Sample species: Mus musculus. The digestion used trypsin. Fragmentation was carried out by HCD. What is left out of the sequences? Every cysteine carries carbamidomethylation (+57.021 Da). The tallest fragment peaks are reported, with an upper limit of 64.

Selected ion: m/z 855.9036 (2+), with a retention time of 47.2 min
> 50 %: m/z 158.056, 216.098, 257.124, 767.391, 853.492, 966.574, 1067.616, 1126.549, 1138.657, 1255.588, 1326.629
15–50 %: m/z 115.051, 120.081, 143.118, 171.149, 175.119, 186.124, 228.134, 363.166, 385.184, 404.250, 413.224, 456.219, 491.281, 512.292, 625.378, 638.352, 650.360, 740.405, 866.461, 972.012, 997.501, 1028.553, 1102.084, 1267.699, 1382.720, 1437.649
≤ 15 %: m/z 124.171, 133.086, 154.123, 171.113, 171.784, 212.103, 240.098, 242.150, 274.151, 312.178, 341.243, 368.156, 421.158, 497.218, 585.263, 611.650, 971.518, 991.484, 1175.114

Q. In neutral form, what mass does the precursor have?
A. Using (m/z − 1.00728) × 2, the mass is 1709.793 Da.

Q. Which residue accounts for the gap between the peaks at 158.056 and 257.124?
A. The gap comes to 99.068. The residue that fits is valine (V), residue mass 99.068.

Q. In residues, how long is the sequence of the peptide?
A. The peptide is 15 residues long.

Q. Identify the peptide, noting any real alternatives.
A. {"[+43.0058]-NVQAEEMVEFSSGLK": 0.85}

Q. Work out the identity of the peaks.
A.
  120.081 immonium F
  143.118 GL-CO internal
  158.056 b1
  171.113 GL internal
  228.134 VQ internal
  240.098 b2-NH3
  257.124 b2
  368.156 b3-NH3
  385.184 b3
  404.250 y4
  456.219 b4
  491.281 y5
  585.263 b5
  638.352 y6
  767.391 y7
  866.461 y8
  997.501 y9
  1126.549 y10
  1255.588 y11
  1326.629 y12
  1437.649 y13-NH3

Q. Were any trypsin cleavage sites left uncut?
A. No.

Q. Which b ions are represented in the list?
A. b1, b2, b3, b4 and b5.